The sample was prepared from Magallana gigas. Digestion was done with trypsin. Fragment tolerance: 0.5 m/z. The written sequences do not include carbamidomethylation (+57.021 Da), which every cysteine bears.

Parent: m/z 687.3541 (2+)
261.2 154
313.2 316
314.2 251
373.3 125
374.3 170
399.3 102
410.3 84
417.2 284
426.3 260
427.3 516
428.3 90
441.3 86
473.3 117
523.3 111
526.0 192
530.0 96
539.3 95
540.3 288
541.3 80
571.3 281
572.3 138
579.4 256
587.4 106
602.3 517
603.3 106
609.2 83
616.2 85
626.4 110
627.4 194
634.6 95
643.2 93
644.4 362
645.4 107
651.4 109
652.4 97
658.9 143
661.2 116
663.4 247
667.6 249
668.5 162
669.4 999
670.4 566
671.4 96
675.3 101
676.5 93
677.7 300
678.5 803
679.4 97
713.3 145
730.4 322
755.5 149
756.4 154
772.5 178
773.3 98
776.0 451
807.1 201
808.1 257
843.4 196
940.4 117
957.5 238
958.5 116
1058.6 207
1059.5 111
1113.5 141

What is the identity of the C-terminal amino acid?
Lysine [K].

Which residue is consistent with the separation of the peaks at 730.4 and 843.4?
The step is 113.0; leucine or isoleucine (L/I) has residue mass 113.1 and matches it.

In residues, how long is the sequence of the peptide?
13 residues.

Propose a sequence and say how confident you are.
1) SEVTNLQGQGVNK, 0.99

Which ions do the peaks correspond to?
261.2	y2+
417.2	b4+ or y4+
530.0	y10++
579.4	y11++
602.3	y6+
603.3	y6+ isotope
626.4	b6-H2O+
644.4	b6+
645.4	b6+ isotope
678.5	parent-H2O++
713.3	y7-NH3+
730.4	y7+
772.5	b7+
773.3	b7+ isotope
843.4	y8+
957.5	b9+ or y9+
1058.6	y10+
1059.5	y10+ isotope
1113.5	b11+

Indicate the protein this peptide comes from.
5'-nucleotidase (CGI_10004752, K1R966), residues 199 to 211; it is shared, with other genes numbering 2.

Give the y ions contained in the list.
y2, y6, y7, y8, y10 and y11.

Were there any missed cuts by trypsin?
The peptide contains none.

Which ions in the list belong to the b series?
b6, b7 and b11.